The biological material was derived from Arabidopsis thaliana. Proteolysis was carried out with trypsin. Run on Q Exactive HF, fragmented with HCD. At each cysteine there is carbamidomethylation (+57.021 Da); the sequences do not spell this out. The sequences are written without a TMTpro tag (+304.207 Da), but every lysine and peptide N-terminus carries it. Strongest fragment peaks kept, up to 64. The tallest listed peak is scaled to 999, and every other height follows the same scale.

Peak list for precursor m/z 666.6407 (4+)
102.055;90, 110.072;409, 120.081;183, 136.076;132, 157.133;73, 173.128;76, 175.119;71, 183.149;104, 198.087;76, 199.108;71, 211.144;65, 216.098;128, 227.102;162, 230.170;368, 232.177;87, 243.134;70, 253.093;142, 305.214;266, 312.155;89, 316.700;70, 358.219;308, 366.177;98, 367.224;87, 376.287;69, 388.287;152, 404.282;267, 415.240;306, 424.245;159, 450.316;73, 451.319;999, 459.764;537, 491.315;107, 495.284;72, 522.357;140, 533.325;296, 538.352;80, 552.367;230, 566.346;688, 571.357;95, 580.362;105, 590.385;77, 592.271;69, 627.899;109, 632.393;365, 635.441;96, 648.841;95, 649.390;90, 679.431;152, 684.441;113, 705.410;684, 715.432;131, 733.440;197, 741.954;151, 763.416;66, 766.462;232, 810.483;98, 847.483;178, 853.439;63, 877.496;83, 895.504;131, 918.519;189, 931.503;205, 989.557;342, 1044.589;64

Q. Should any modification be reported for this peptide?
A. Modifications to report: none.

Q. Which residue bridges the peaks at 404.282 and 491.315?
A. Observed difference: 87.033. Matching residue: serine (S). Residue mass: 87.032.

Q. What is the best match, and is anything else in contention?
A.
#1 VSVDPEIHDLIEKEK (very strong)

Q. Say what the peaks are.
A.
m/z 102.055: E immonium
m/z 110.072: H immonium
m/z 305.214: cleaved tag
m/z 312.155: int(VDP)
m/z 366.177: int(IHD)
m/z 376.287: a1
m/z 404.282: b1
m/z 451.319: y1
m/z 491.315: b2
m/z 571.357: y4²⁺
m/z 580.362: y2
m/z 590.385: b3
m/z 592.271: int(PEIHD)
m/z 627.899: y5²⁺
m/z 648.841: b9²⁺
m/z 684.441: y6²⁺
m/z 705.410: b4
m/z 733.440: y7-NH3²⁺
m/z 741.954: y7²⁺
m/z 810.483: y8²⁺
m/z 931.503: b6
m/z 1044.589: b7

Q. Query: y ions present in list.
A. y1, y2, y4, y5, y6, y7 and y8.

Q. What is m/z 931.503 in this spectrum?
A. The signal at m/z 931.503 corresponds to b6, namely the first 6 residues (VSVDPE), charge 1+.

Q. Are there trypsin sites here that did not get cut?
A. It contains 1, located after K13.